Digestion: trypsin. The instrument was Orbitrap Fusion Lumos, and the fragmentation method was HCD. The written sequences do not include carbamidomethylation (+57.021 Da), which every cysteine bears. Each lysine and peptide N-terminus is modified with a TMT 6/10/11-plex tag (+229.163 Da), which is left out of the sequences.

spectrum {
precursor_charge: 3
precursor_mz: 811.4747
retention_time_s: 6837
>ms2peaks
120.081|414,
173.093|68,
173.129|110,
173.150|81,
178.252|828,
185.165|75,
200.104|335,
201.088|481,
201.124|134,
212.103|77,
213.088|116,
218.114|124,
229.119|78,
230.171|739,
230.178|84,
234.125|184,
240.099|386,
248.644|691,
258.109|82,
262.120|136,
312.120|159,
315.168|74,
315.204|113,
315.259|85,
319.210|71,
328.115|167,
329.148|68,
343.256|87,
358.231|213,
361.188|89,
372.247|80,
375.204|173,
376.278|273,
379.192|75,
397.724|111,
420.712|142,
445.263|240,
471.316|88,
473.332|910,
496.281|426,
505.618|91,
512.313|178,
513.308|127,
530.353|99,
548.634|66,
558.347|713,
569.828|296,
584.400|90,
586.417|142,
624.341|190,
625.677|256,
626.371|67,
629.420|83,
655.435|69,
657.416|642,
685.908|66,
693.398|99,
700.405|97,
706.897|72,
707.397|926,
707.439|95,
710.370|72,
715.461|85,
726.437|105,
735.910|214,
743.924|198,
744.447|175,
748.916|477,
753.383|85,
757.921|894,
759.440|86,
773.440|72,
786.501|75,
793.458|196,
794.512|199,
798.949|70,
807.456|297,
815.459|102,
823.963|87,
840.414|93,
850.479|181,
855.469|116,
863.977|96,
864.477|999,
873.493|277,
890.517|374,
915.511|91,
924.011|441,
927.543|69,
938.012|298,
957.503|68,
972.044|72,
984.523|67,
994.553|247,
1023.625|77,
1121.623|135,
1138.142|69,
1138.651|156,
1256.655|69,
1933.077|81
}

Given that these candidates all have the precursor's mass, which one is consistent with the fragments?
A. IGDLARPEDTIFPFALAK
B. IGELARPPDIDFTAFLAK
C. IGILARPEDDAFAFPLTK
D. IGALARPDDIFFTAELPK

Choice D, IGALARPDDIFFTAELPK. Count the b and y ions that match: 2 for A, 2 for B, 2 for C and 18 for D.

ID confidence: confident
Annotated peaks: {"y1": 376.278, "y2": 473.332, "y3": 586.417, "y4": 715.461, "y4++": 358.231, "y5": 786.501, "b1": 343.256, "b3": 471.316, "b4": 584.400, "b5": 655.435, "b8": 1023.625, "b8++": 512.313, "b9": 1138.651, "b9++": 569.828, "b10++": 626.371, "b12++": 773.440, "b13++": 823.963, "b15++": 924.011, "b6-NH3": 794.512, "b9-NH3": 1121.623, "b13-NH3++": 815.459, "b14-H2O++": 850.479, "a1": 315.259, "int PDD": 328.115, "F immonium": 120.081, "tag ion": 230.171}